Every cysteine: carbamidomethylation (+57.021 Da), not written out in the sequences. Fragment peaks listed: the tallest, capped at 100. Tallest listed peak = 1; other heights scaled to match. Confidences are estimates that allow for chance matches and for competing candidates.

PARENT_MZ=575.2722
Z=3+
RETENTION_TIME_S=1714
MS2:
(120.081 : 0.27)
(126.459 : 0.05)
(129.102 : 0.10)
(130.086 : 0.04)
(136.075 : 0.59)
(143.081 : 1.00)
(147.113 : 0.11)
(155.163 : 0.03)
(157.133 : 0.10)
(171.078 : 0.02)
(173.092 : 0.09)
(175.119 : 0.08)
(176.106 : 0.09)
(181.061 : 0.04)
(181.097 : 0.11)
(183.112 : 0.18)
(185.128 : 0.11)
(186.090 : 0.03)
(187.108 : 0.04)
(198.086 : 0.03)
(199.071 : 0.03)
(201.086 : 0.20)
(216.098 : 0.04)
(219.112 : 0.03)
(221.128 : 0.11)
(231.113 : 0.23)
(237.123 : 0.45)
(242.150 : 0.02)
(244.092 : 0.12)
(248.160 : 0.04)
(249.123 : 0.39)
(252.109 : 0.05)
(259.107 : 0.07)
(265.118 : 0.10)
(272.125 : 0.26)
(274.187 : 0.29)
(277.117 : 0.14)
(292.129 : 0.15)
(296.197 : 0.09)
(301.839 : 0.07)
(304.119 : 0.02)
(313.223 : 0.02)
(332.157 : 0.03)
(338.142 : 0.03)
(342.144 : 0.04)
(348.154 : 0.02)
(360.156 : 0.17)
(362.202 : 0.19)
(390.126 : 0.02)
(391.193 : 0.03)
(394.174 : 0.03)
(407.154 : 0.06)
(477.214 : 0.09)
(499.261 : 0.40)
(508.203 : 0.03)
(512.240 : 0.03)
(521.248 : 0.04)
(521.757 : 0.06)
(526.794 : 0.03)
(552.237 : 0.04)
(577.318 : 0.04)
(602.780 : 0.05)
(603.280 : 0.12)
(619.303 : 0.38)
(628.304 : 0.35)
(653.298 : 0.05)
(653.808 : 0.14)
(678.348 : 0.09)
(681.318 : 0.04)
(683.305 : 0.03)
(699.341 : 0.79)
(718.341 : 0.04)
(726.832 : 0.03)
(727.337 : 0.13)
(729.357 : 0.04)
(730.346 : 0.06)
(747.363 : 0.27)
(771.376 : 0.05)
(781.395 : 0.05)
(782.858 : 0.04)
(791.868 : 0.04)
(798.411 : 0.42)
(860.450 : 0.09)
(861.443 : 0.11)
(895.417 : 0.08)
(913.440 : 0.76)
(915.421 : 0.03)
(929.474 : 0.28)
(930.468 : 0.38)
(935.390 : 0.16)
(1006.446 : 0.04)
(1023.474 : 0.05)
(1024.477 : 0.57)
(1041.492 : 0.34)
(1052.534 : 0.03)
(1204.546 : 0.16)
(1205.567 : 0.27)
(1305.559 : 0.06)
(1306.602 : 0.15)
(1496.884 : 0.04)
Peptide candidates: {"AAEFTYQDVAEHNTK": 0.99}
Modified residues: none; Formula: C75H110N20O27; Monoisotopic mass: 1722.7849 Da; Matched intensity: 65%; From protein: Cytochrome b5 heme-binding domain-containing protein (SMACR_06333, A0A8S9A207)
Fragment annotation:
* 120.08 = imm. F
* 129.10 = y1-H2O
* 130.09 = y1-NH3
* 136.08 = imm. Y
* 143.08 = b2
* 147.11 = y1
* 173.09 = y3-NH3++
* 198.09 = int(NT-H2O)
* 201.09 = int(AE)
* 216.10 = int(NT)
* 221.13 = int(FT-CO)
* 231.11 = int(FT-H2O)
* 237.12 = int(TY-CO)
* 244.09 = int(QD)
* 248.16 = y2
* 249.12 = int(FT)
* 252.11 = int(HN)
* 259.11 = int(EF-H2O)
* 265.12 = int(TY)
* 272.13 = b3
* 277.12 = int(EF)
* 292.13 = int(YQ)
* 348.15 = int(AEF)
* 362.20 = y3
* 391.19 = y7-NH3++
* 407.15 = int(YQD)
* 499.26 = y4
* 508.20 = int(TYQD)
* 512.24 = y9-H2O++
* 521.25 = y9++
* 602.78 = y10++
* 628.30 = y5
* 653.30 = y11++
* 681.32 = y6-H2O
* 683.31 = b6
* 699.34 = y6
* 726.83 = y12++
* 781.40 = y7-NH3
* 782.86 = y13-NH3++
* 798.41 = y7
* 895.42 = y8-H2O
* 913.44 = y8
* 1023.47 = y9-H2O
* 1024.48 = y9-NH3
* 1041.49 = y9
* 1204.55 = y10

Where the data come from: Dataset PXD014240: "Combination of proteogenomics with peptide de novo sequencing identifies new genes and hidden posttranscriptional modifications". This one is from Sordaria macrospora. Conditions of this sample: strain: R19027 (wild type); genotype: wild type; genome: PRJNA391581; material: mycelium; time: 7 days; medium: BMM liquid medium; method: trypsin digestion, pH 8. Digestion of the proteins employed trypsin.